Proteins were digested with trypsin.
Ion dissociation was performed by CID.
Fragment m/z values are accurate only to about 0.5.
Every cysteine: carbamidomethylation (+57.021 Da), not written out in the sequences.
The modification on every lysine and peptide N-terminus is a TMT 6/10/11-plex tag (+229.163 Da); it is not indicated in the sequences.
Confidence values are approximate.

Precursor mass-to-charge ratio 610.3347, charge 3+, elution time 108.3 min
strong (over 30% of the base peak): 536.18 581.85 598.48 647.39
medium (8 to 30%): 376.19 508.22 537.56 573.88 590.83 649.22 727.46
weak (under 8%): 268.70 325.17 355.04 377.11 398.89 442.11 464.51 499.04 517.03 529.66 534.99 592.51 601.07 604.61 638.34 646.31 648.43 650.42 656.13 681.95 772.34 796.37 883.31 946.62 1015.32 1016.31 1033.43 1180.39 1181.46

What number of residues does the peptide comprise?
12 residues.

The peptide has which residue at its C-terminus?
Residue: lysine (K).

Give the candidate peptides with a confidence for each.
  QATLESSSFLCK 99%

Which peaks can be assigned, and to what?
y2²⁺: 268.70
y3²⁺: 325.17
y1: 376.19
y1 iso1: 377.11
y5²⁺: 442.11
b8-H2O²⁺: 508.22
y7²⁺: 529.66
y2: 536.18
b9-H2O²⁺: 581.85
b9²⁺: 590.83
b10-H2O²⁺: 638.34
b10²⁺: 647.39
y3: 649.22
b11²⁺ or y11-H2O²⁺: 727.46
b5: 772.34
y4: 796.37
y5: 883.31
b8: 1033.43
b9: 1180.39
b9 iso1: 1181.46

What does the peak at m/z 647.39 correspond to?
Assignment for m/z 647.39: b10²⁺, i.e. the first 10 residues (QATLESSSFL), charge 2+.